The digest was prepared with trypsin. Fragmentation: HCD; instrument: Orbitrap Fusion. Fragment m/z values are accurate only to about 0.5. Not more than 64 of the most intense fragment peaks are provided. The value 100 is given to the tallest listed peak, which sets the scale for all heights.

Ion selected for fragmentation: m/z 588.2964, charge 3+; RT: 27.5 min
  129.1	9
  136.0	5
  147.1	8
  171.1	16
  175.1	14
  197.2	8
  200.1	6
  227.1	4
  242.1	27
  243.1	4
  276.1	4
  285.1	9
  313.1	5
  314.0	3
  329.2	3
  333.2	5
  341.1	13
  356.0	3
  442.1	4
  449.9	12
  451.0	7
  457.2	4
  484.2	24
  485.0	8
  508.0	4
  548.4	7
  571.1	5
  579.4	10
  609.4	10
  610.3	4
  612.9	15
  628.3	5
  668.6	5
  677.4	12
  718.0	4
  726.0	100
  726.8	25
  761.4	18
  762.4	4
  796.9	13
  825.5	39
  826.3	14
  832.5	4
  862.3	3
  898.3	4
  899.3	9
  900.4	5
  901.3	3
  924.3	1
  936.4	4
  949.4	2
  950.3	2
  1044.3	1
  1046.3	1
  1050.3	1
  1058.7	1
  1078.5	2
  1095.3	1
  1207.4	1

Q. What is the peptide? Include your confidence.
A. LGAAPEEESAYVAGSRR (very strong)

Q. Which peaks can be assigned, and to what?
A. 175.1 -> y1+, 548.4 -> y10++, 612.9 -> y11++, 677.4 -> y12++, 726.0 -> y13++, 761.4 -> y14++, 508.0 -> y14+++, 796.9 -> y15++, 825.5 -> y16++, 171.1 -> b2+, 242.1 -> b3+, 609.4 -> b12++, 457.2 -> y4-H2O+, 628.3 -> y6-NH3+, 1078.5 -> y10-NH3+, 285.1 -> a4+, 484.2 -> y9++ or y13+++, 136.0 -> imm(Y)

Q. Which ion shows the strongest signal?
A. Peak m/z 726.0 -> y13++: the last 13 residues (PEEESAYVAGSRR), charge 2+.